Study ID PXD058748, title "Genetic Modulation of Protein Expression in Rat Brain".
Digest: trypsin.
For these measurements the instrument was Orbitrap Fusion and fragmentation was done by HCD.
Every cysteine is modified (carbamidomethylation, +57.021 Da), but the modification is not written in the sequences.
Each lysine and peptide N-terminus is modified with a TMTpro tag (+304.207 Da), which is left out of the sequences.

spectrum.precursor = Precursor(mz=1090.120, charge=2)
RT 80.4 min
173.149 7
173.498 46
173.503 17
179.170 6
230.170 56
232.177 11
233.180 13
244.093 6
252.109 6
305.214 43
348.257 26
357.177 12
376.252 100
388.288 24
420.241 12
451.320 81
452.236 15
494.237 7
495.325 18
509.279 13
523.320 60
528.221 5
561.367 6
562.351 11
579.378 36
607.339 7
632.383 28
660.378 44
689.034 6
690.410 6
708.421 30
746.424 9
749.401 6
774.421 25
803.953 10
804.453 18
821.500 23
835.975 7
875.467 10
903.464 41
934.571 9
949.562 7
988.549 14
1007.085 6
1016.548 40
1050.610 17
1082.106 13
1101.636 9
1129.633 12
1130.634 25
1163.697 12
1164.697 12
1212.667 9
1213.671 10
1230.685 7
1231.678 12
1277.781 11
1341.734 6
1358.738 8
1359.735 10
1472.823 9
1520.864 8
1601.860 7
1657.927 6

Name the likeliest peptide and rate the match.
1. AFHNELLTQLEQK - 99%

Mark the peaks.
244.093 = internal NE; 252.109 = internal HN; 305.214 = tag ion; 348.257 = a1; 357.177 = internal NEL; 376.252 = b1; 451.320 = y1; 494.237 = internal HNEL; 495.325 = a2; 523.320 = b2; 528.221 = internal FHNE; 561.367 = y2-H2O; 562.351 = y2-NH3; 579.378 = y2; 632.383 = a3; 660.378 = b3; 690.410 = y3-H2O; 708.421 = y3; 746.424 = a4; 774.421 = b4; 821.500 = y4; 875.467 = a5; 903.464 = b5; 949.562 = y5; 988.549 = a6; 1016.548 = b6; 1050.610 = y6; 1101.636 = a7; 1129.633 = b7; 1163.697 = y7; 1164.697 = y7 M+1; 1212.667 = b8-H2O; 1213.671 = b8-H2O M+1; 1230.685 = b8; 1358.738 = b9; 1359.735 = b9 M+1

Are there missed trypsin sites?
No missed sites.